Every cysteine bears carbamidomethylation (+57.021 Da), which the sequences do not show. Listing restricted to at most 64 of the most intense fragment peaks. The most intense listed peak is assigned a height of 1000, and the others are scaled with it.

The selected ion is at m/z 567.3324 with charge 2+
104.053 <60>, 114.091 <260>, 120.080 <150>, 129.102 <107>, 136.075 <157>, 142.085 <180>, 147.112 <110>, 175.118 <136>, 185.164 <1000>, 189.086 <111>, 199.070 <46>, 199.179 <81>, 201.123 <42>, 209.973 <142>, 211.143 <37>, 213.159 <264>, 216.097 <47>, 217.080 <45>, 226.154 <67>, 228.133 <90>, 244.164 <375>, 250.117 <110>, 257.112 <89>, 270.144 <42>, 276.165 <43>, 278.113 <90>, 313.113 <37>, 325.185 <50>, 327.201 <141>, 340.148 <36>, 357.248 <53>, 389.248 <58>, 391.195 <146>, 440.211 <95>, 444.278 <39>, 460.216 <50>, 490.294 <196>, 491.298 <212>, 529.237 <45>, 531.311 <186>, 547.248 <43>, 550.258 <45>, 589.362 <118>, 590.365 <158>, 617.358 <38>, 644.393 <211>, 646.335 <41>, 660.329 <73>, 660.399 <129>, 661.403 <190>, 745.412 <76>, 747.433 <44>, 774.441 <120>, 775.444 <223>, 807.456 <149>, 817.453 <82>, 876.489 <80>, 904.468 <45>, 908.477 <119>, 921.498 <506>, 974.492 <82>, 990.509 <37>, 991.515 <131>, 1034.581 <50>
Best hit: LKFDVSSLPK (probable, 90%)
Modifications: none | Calculated monoisotopic mass: 1132.6492 Da | Share of listed intensity explained: 15% | Backbone bonds with an ion: 6 of 9 | Observed mass: 1132.650 Da | Residues the ladder does not order: L1-F3, D4-V5
Peak identities:
104.053 <60> unassigned, 114.091 <260> unassigned, 120.080 <150> immonium F, 129.102 <107> y1-H2O, 136.075 <157> unassigned, 142.085 <180> unassigned, 147.112 <110> y1, 175.118 <136> unassigned, 185.164 <1000> unassigned, 189.086 <111> unassigned, 199.070 <46> unassigned, 199.179 <81> unassigned, 201.123 <42> unassigned, 209.973 <142> unassigned, 211.143 <37> unassigned, 213.159 <264> unassigned, 216.097 <47> unassigned, 217.080 <45> unassigned, 226.154 <67> y2-H2O, 228.133 <90> unassigned, 244.164 <375> y2, 250.117 <110> unassigned, 257.112 <89> unassigned, 270.144 <42> unassigned, 276.165 <43> unassigned, 278.113 <90> unassigned, 313.113 <37> unassigned, 325.185 <50> unassigned, 327.201 <141> unassigned, 340.148 <36> unassigned, 357.248 <53> y3, 389.248 <58> b3, 391.195 <146> unassigned, 440.211 <95> unassigned, 444.278 <39> y4, 460.216 <50> unassigned, 490.294 <196> unassigned, 491.298 <212> unassigned, 529.237 <45> unassigned, 531.311 <186> y5, 547.248 <43> unassigned, 550.258 <45> unassigned, 589.362 <118> unassigned, 590.365 <158> unassigned, 617.358 <38> unassigned, 644.393 <211> unassigned, 646.335 <41> unassigned, 660.329 <73> unassigned, 660.399 <129> unassigned, 661.403 <190> unassigned, 745.412 <76> y7, 747.433 <44> unassigned, 774.441 <120> unassigned, 775.444 <223> unassigned, 807.456 <149> unassigned, 817.453 <82> unassigned, 876.489 <80> unassigned, 904.468 <45> unassigned, 908.477 <119> unassigned, 921.498 <506> unassigned, 974.492 <82> unassigned, 990.509 <37> unassigned, 991.515 <131> unassigned, 1034.581 <50> unassigned

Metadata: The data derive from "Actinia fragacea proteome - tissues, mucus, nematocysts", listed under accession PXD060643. Sampled organism(s): Actinia fragacea. Cleavage enzyme: trypsin. Instrument = Q Exactive HF.